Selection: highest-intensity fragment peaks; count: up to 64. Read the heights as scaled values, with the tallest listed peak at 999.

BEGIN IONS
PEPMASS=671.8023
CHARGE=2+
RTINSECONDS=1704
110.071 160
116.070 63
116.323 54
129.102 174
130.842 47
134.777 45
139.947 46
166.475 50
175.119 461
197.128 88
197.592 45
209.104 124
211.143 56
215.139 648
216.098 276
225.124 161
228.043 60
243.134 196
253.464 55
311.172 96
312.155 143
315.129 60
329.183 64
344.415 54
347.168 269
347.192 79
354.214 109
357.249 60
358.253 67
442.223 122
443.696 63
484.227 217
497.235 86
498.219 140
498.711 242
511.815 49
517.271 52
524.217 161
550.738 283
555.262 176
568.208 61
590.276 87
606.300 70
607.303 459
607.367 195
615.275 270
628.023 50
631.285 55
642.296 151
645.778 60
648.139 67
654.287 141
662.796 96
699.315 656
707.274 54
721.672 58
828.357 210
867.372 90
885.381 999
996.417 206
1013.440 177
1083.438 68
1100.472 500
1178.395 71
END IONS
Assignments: 110.071 = immonium H; 175.119 = y1; 209.104 = internal-AH; 215.139 = a2; 216.098 = internal-SQ; 225.124 = b2-H2O; 243.134 = b2; 311.172 = internal-LSQ-H2O; 312.155 = b3-H2O; 315.129 = internal-QGE; 329.183 = internal-LSQ; 347.168 = y3; 484.227 = y4; 497.235 = b5-H2O; 498.219 = b5-NH3; 498.711 = y10-NH3(2+); 550.738 = y11(2+); 555.262 = y5; 642.296 = y6; 662.796 = parent-H2O(2+); 699.315 = y7; 828.357 = y8; 867.372 = y9-H2O; 885.381 = y9; 996.417 = y10-NH3; 1013.440 = y10; 1083.438 = y11-NH3; 1100.472 = y11
Suggested sequence: ELSQGEGSAHGDR (99%)
PTMs: none; Molecular formula: C52H83N19O23; Calculated monoisotopic mass: 1341.5909 Da; Error: -0.6 ppm; Measured neutral mass: 1341.590 Da

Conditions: Cleavage enzyme: trypsin. Run on Orbitrap Exploris 480, fragmented with HCD.